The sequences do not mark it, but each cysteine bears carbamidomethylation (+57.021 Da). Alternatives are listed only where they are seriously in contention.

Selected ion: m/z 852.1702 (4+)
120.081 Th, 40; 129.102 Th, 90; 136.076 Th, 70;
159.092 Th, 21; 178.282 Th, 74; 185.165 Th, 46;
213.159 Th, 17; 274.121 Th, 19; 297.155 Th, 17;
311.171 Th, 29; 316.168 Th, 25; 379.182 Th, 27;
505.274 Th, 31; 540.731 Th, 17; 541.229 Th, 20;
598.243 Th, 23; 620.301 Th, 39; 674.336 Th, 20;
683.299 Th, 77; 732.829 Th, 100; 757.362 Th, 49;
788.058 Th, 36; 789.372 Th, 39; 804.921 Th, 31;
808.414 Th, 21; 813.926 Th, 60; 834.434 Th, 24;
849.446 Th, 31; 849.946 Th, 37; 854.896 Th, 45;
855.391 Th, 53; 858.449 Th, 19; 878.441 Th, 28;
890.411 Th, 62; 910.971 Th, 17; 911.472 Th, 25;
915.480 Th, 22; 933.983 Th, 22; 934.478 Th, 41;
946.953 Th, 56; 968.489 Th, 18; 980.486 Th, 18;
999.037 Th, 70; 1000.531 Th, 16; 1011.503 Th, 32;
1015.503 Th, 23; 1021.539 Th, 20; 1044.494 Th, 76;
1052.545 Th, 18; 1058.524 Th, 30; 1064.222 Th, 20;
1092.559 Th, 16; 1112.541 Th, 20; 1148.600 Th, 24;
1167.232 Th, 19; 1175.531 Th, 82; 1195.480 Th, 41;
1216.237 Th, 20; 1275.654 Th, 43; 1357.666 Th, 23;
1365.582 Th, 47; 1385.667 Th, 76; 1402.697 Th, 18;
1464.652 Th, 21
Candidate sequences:
1) MGGELWRVDMPLKLAMIVGIDCYHDTTAGR	0.99
PTMs: only the fixed ones | Formula: C148H237N41O43S4 | Monoisotopic mass: 3404.6502 Da | Share of listed intensity explained: 60% | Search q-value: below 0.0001 | Neutral mass: 3404.652 Da | Order taken from the database: M1-D9, P11-L12, G19-I20, C22-Y23, T26-R30
Fragment matches: 732.829 -> y13++; 1175.531 -> b10; 683.299 -> y12++; 1385.667 -> b12; 1044.494 -> b9; 136.076 -> Y immonium; 890.411 -> y16++; 813.926 -> b14++; 946.953 -> y17++; 855.391 -> y15++ isotope; 757.362 -> y7; 1365.582 -> y12; 185.165 -> internal-IV-CO; 854.896 -> y15++; 1195.480 -> y10; 620.301 -> y6; 789.372 -> y14++; 849.946 -> b15++ isotope; 788.058 -> y21+++; 849.446 -> b15++; 804.921 -> b14-H2O++; 505.274 -> y5; 379.182 -> y7++; 316.168 -> internal-LAM; 598.243 -> y10++; 159.092 -> W immonium; 1464.652 -> y13; 674.336 -> y18+++; 541.229 -> y9++ isotope; 213.159 -> internal-IV; 540.731 -> y9++

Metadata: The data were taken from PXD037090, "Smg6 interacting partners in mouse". The origin of the sample is Mus musculus. Conditions of this sample: material: chromatoid body from testis; genotype: control (Smg6 floxed, Ngn3-Cre negative); extract: DDX4 immunoprecipitation (chromatoid body isolation). Proteins were subjected to digestion with trypsin. Instrument used: LTQ Orbitrap Elite. Fragmentation used: HCD.